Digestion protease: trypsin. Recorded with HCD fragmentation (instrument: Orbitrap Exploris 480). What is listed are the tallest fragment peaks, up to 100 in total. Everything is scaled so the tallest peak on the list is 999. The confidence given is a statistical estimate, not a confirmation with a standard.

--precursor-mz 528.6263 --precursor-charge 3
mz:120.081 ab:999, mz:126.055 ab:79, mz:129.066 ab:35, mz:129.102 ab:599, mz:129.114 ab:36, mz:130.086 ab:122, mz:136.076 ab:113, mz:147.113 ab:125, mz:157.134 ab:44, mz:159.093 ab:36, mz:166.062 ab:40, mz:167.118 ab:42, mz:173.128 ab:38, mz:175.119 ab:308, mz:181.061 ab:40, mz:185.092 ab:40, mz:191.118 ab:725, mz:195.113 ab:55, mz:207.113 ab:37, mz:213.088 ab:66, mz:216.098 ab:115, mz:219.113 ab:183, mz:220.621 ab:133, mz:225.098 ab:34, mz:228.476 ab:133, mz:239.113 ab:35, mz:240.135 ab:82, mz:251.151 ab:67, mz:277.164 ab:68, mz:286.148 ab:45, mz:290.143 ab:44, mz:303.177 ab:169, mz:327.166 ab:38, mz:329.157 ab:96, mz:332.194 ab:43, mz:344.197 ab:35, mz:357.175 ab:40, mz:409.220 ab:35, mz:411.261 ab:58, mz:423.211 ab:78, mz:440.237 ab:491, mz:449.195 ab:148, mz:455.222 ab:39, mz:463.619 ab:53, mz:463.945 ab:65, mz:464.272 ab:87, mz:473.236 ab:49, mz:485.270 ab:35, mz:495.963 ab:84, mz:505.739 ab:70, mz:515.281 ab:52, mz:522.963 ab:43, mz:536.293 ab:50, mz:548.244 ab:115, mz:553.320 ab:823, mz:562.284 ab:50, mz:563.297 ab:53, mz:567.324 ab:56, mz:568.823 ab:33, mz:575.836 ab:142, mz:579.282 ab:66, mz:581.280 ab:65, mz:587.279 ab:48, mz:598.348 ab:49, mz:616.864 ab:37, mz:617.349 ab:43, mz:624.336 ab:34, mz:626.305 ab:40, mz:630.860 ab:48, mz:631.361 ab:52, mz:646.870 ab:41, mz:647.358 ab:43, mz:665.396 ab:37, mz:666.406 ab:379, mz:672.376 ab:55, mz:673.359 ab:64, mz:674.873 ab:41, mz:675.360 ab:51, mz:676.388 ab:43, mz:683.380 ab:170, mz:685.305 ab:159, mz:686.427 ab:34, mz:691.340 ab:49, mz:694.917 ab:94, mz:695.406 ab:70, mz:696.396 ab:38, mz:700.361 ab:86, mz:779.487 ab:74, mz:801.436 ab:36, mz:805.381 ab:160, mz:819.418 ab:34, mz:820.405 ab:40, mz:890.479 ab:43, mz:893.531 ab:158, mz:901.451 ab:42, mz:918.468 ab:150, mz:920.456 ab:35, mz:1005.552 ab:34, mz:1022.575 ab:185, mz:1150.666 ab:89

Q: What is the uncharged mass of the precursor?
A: (m/z − 1.00728) × 3 = 1582.857 Da.

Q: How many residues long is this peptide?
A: It has 13 residues.

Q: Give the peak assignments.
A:
  120.081 immonium F
  129.114 immonium R
  175.119 y1
  191.118 a2
  216.098 int SQ
  219.113 b2
  220.621 y3++
  251.151 int IH
  277.164 y4++
  286.148 y2-NH3
  303.177 y2
  357.175 int ENL
  423.211 y3-NH3
  440.237 y3
  473.236 int SQKE
  485.270 int KENL
  536.293 y4-NH3
  553.320 y4
  567.324 y9-NH3++
  575.836 y9++
  630.860 y10-H2O++
  631.361 y10-H2O++ isotope
  666.406 y5
  674.873 y11-NH3++
  683.380 y11++
  691.340 b6
  779.487 y6
  805.381 b7
  893.531 y7
  918.468 b8
  1005.552 y8-NH3
  1022.575 y8
  1150.666 y9

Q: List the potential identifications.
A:
1) AFSQKENLIIHQR 0.99

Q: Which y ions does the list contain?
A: y1, y2, y3, y4, y5, y6, y7, y8, y9 and y11.